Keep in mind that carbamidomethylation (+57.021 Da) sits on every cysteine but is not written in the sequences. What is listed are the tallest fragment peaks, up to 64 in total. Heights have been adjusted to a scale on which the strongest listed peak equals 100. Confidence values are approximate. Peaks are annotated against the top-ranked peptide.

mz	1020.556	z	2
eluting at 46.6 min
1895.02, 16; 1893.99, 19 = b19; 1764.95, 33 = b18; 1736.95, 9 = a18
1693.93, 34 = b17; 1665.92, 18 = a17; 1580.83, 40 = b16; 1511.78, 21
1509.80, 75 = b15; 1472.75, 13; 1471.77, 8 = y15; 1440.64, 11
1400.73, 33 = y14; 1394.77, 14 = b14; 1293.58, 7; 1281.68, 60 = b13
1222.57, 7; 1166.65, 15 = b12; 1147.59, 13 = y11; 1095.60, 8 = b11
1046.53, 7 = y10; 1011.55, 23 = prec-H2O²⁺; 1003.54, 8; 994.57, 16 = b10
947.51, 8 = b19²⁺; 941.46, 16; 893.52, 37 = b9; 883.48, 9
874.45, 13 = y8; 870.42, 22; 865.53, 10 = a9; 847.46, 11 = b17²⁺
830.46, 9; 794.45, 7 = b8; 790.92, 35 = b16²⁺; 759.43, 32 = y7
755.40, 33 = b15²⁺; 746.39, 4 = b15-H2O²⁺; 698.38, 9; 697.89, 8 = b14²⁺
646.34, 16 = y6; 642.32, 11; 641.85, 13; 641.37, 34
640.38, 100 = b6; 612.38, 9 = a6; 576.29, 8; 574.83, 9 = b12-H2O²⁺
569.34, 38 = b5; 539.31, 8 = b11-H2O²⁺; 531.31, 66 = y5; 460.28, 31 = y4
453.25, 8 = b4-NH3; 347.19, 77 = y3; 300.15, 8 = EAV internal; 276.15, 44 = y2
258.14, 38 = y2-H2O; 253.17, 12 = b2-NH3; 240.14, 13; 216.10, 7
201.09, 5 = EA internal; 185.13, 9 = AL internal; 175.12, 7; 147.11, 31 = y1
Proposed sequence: LREAVAPGVTTADLDALAEK
How sure: confident
Other possibilities: n/a
PTMs: none; Elemental formula: C88H150N24O31; Calculated mass: 2039.0899 Da; Backbone bonds with an ion: 14 of 19; Protein: Methionine aminopeptidase (map, Q0RRP9); Species: Frankia alni; Observed mass: 2039.097 Da; Residues whose order the peaks leave open: L1-V5, P7-G8

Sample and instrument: The biological material was derived from Frankia alni ACN14a. Experimental condition: strain: ACN14a. Enzyme: trypsin. Acquisition was done on Q Exactive.